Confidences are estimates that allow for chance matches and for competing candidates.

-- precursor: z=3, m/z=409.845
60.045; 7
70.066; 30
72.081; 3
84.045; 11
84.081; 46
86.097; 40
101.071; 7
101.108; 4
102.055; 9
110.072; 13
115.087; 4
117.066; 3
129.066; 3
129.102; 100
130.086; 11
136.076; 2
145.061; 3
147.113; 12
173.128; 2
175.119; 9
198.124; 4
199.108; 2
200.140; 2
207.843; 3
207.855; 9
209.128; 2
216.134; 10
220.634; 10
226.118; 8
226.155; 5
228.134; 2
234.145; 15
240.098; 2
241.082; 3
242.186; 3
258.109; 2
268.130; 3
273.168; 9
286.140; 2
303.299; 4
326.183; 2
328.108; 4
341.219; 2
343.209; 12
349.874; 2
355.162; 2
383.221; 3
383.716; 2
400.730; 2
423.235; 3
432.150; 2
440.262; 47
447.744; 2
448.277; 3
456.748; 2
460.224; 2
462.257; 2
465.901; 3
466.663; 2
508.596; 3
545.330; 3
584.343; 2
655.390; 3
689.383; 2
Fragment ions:
- a1, 60.05
- P immonium, 70.07
- K-NH3 immonium, 84.08
- L/I immonium, 86.10
- K immonium, 101.11
- H immonium, 110.07
- a2, 117.07
- y1-H2O, 129.10
- y1-NH3, 130.09
- b2, 145.06
- y1, 147.11
- y2-H2O, 242.19
- int PTS-H2O, 268.13
- y5(2+), 273.17
- int PTS, 286.14
- b8-H2O(2+), 432.15
- y4, 448.28
- y5, 545.33
Putative peptide: SGDHC[+45.9877]HPTSIK - 90%
Formula: C49H78N16O17S2 | Monoisotopic mass: 1226.5172 Da | Explained intensity: 55% | Protein's organism: Mus musculus

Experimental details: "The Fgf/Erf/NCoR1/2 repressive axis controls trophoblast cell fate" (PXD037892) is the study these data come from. Sample origin: Mus musculus. The study asks how Fgf/Erk signalling inhibition in mouse trophoblast stem cells turns the repressor Erf into a partner of the NCoR1/2 co-repressor complex to drive differentiation. Flag-tagged Erf or Tbl1x was pulled down from nuclear extracts of PD0325901-treated cells and interactors were identified by mass spectrometry. These two runs are Tbl1x-3xFlag pull-downs after PD treatment. Experimental condition: strain: TSGFP trophoblast stem cell line; material: trophoblast stem cells; genotype: Tbl1x-3xFlag overexpression; treatment: PD0325901; dose: 3 µM; extract: anti-FLAG co-immunoprecipitation of nuclear extract, on-bead digest; method: Q Exactive HF. enzyme=trypsin. Which fragmentation method? HCD.